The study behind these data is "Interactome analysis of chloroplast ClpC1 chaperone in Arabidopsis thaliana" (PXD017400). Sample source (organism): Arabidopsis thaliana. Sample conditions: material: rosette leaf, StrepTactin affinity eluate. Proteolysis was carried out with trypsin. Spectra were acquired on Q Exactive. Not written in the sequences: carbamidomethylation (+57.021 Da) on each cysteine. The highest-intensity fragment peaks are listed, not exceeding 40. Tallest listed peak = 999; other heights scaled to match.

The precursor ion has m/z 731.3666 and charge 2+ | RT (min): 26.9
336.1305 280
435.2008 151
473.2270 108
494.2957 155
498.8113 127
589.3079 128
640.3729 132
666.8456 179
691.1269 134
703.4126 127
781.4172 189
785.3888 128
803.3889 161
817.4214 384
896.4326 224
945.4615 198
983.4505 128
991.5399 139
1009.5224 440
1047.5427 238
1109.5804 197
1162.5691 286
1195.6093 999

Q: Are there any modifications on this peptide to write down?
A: No, none.

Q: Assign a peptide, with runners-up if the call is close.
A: EHSVIDASETVFK
Confidence: very high, 99%
Also possible: -

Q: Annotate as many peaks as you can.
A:
m/z 336.1305: b3-H2O
m/z 435.2008: b4-H2O
m/z 494.2957: y4
m/z 589.3079: y11-H2O^2+
m/z 666.8456: y12^2+
m/z 781.4172: y7
m/z 896.4326: y8
m/z 1009.5224: y9
m/z 1195.6093: y11

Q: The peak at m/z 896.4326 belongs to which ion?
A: What appears at m/z 896.4326 is y8, namely the last 8 residues (DASETVFK), charge 1+.